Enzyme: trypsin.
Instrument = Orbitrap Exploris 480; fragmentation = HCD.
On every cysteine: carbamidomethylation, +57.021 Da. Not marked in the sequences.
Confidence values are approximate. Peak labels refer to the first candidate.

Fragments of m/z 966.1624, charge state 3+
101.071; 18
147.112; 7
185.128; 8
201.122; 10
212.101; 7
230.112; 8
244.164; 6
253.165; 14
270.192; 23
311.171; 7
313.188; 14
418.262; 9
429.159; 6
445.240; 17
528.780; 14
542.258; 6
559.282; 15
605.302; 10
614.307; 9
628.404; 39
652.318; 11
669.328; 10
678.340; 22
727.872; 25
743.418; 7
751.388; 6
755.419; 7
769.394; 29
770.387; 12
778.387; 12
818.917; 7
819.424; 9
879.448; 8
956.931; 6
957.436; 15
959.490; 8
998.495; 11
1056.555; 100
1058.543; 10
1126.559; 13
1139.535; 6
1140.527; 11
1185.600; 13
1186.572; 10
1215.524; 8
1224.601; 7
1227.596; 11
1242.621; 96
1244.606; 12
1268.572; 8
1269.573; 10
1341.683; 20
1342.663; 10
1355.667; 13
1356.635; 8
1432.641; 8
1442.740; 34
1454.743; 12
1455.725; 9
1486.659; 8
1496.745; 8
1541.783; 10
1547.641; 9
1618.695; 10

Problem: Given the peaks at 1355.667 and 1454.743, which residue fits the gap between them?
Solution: The gap amounts to 99.076; the matching residue is valine (V) at residue mass 99.068.

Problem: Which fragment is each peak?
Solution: {"101.071": "imm(Q)", "147.112": "y1", "201.122": "y4-NH3++", "212.101": "int(QT-H2O)", "230.112": "int(QT)", "253.165": "b2-NH3", "270.192": "b2", "418.262": "y4", "429.159": "int(PTDD)", "528.780": "y10++", "605.302": "b12-H2O++", "614.307": "b12++", "628.404": "y6", "669.328": "b13-H2O++", "678.340": "b13++", "727.872": "b14++", "743.418": "y7", "755.419": "b7", "769.394": "b15-H2O++", "778.387": "b15++", "818.917": "b16-H2O++", "819.424": "b16-NH3++", "959.490": "y9", "998.495": "b10", "1056.555": "y10", "1126.559": "b11", "1185.600": "y11", "1224.601": "y12-H2O", "1227.596": "b12", "1242.621": "y12", "1341.683": "y13", "1355.667": "b13", "1442.740": "y14", "1454.743": "b14", "1541.783": "y15"}

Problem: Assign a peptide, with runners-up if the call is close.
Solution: LRPLM[Oxidation]GAGADQTQVTVGEPTDDPIGTLK [secure]
Further peaks fit a co-eluting peptide: IAQADYEMEGAVYDLNK (2+), giving b2 185.128, b3 313.188, y8 879.448, y10 1139.535, y11 1268.572